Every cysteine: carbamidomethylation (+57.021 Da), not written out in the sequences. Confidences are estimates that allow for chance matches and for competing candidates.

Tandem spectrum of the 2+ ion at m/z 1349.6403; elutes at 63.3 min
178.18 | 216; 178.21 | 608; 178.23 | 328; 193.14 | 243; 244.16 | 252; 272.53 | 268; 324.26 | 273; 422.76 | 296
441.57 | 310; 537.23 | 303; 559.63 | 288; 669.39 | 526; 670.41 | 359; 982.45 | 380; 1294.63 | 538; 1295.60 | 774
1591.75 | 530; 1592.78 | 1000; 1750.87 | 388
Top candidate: no peptide assigned
Observed mass: 2697.266 Da

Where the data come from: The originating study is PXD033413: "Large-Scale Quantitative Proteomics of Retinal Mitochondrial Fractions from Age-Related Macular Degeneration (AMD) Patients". The material is from Homo sapiens. Experimental condition: material: retinal pigment epithelium, organelle-enriched fraction; clinical group: no AMD (Minnesota Grading System stage 1). Digest: trypsin. Source instrument: Orbitrap Fusion Lumos.